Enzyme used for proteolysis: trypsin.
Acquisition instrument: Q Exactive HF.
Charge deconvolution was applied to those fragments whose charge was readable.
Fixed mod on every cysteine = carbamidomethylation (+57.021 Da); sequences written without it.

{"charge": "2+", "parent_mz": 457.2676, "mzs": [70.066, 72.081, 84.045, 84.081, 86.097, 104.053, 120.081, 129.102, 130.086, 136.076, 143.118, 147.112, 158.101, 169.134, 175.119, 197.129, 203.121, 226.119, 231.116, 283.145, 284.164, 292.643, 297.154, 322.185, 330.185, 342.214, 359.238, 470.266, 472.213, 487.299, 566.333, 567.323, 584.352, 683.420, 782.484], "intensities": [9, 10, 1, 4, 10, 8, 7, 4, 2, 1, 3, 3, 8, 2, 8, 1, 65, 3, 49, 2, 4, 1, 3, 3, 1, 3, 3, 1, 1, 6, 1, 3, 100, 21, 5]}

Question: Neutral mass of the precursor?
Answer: 912.521 Da, calculated as (m/z − 1.00728) × 2.

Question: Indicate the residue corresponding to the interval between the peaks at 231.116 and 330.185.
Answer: With a residue mass of 99.068, valine (V) matches the gap of 99.069.

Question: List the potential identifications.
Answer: MVVPQALR [0.99]

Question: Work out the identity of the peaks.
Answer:
  70.066 P immonium
  72.081 V immonium
  84.045 Q-NH3 immonium
  86.097 L/I immonium
  104.053 M immonium
  169.134 internal VP-CO
  175.119 y1
  197.129 internal VP
  203.121 a2
  226.119 internal PQ
  231.116 b2
  284.164 y5-NH3(2+)
  297.154 internal PQA
  330.185 b3
  342.214 y6(2+)
  359.238 y3
  487.299 y4
  567.323 y5-NH3
  584.352 y5
  683.420 y6
  782.484 y7

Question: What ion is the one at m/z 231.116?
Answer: m/z 231.116 represents b2, namely the first 2 residues (MV), charge 1+.

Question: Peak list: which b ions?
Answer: b2 and b3.

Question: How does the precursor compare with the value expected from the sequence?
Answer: Calc. m/z 457.2680, error -0.9 ppm.